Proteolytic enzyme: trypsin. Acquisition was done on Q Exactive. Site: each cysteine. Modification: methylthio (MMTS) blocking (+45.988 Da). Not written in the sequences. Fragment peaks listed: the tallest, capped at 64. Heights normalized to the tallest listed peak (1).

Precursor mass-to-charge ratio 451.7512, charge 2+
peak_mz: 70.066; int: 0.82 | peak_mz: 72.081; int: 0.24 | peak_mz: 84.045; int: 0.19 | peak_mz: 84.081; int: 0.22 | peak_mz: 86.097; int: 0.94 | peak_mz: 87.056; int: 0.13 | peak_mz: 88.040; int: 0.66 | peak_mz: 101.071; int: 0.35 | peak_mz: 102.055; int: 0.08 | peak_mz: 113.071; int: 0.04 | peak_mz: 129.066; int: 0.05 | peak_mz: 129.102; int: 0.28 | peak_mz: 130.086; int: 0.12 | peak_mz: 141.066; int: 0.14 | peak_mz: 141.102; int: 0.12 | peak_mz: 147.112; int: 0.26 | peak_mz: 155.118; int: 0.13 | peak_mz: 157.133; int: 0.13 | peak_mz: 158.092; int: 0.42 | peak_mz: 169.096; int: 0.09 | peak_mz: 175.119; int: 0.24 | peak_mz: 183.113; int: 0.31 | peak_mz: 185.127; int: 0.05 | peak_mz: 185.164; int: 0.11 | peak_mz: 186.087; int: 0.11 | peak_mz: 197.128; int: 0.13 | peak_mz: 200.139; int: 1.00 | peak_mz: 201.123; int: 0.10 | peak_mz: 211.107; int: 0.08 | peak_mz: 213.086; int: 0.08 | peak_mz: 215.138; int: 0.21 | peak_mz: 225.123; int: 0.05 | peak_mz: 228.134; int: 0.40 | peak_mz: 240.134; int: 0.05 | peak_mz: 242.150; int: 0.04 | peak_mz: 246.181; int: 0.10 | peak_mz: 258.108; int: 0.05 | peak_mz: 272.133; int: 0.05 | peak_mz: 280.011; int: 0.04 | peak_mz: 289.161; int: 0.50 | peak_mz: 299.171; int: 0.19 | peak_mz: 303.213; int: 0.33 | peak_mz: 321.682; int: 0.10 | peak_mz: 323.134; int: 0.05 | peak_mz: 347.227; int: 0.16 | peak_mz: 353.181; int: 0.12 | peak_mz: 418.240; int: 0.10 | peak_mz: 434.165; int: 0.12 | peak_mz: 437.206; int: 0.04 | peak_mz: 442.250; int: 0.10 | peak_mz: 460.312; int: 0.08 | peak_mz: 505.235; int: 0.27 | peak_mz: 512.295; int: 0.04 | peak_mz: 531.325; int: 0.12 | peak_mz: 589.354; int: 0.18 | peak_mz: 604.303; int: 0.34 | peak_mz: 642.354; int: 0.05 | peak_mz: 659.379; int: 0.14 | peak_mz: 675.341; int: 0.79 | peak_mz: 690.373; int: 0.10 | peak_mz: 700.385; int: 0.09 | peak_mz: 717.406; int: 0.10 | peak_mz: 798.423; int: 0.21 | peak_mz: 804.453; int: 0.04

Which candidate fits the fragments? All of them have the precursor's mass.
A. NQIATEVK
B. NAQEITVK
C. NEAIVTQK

B: NAQEITVK. In terms of matched b and y ions, the counts are 2 for A, 7 for B and 1 for C.

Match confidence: confident
Peak assignments:
  72.081 Imm-V
  84.045 Imm-E-H2O
  84.081 Imm-K-NH3
  86.097 Imm-L/I
  87.056 a1
  101.071 Imm-Q
  102.055 Imm-E
  129.102 y1-H2O
  130.086 y1-NH3
  147.112 y1
  158.092 a2
  186.087 b2
  246.181 y2
  347.227 y3
  460.312 y4
  589.354 y5
  700.385 y6-NH3
  717.406 y6
Probably mixed in: NLAVTDNR (2+), giving y1 175.119, b2 228.134, y2 289.161, b3 299.171, y4 505.235, y5 604.303, y6 675.341